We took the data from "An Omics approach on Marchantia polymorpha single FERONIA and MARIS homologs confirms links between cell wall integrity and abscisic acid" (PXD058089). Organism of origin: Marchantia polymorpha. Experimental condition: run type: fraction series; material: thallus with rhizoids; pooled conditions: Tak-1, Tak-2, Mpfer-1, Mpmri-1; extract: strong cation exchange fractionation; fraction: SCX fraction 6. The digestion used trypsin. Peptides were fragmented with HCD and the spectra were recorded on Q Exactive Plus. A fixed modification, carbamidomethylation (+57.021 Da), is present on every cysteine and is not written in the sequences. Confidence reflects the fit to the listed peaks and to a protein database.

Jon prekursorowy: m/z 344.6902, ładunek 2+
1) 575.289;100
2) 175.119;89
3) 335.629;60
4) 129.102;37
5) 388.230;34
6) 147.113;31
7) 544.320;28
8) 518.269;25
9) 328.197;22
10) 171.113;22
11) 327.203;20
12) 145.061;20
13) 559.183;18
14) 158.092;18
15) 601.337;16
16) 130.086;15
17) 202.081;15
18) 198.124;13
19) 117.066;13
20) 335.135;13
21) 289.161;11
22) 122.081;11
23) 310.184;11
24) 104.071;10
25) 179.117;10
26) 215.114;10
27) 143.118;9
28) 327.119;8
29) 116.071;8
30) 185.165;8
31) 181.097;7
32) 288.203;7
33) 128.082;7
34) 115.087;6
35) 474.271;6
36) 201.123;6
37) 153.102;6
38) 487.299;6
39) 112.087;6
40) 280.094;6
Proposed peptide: SGGVVNR
Chance of being right: 0.99
Molecular formula: C27H49N11O10 | Theoretical neutral mass: 687.3664 Da | Matched intensity: 33% | Neutral mass: 687.366 Da
Ions assigned:
m/z 175.119: y1
m/z 289.161: y2
m/z 388.230: y3
m/z 487.299: y4
m/z 544.320: y5
m/z 601.337: y6
m/z 145.061: b2
m/z 202.081: b3
m/z 158.092: y1-NH3
m/z 117.066: a2
m/z 112.087: imm. R-NH3